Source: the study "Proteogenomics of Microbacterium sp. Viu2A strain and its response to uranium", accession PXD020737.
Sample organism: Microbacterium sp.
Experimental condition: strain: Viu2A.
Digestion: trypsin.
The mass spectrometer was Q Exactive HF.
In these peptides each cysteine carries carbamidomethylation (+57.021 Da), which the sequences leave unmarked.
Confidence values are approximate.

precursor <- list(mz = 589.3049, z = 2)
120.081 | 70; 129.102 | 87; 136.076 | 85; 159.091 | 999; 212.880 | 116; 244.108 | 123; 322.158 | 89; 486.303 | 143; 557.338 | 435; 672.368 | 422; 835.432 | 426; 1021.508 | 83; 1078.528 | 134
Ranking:
#1 VGWYDAPITR [99%]
Modified residues: none | Chemical formula: C55H80N14O15 | Calculated monoisotopic mass: 1176.5928 Da | Precursor error: +2.1 ppm | Backbone bonds with an ion: 6 of 9 | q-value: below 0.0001 | Observed mass: 1176.595 Da | Order not fixed by the main ion series: P7-R10
Identified fragments: 486.30 y4 | 557.34 y5 | 672.37 y6 | 835.43 y7 | 1021.51 y8 | 1078.53 y9 | 129.10 a2 | 244.11 int GW | 136.08 imm Y | 159.09 imm W